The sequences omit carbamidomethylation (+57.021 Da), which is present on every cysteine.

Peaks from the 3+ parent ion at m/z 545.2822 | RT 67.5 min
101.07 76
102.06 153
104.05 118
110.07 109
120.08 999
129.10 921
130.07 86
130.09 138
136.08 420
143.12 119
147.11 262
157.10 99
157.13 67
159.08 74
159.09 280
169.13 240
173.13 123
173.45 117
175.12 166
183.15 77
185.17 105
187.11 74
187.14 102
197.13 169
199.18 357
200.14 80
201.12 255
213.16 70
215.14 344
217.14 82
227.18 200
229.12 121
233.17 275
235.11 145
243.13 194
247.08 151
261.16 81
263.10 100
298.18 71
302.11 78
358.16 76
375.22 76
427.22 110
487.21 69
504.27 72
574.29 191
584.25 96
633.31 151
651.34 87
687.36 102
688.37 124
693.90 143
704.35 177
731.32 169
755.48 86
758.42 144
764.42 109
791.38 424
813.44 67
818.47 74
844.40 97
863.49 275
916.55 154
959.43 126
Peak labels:
imm. E	102.06
imm. F	120.08
a2	129.10
y1-NH3	130.09
y1	147.11
b2	157.10
internal PVT	298.18
internal ELD	358.16
y3	375.22
internal PVTE	427.22
internal EELD	487.21
y4	504.27
internal PVTEF	574.29
y5	633.31
y6	704.35
y7	791.38
Matches: {"GVPVTEFLSAEELDK": "secure, 99%"}
PTMs: none; Theoretical neutral mass: 1632.8247 Da; Explained intensity: 37%; Backbone bonds with an ion: 7 of 14; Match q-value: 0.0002; Order not shown by the fragments: G1-V2, P3-L8, L13-D14

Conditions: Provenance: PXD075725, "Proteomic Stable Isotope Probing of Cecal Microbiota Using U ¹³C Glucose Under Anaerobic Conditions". The sample: organism: mouse cecal microbiota; treatment: 100% U-13C glucose labelling; medium: deoxygenated M9 medium with 0.3 g/L sodium thioglycolate; setting: anaerobic incubation. The sample was digested using trypsin. Data were collected with HCD fragmentation on Orbitrap Fusion Lumos.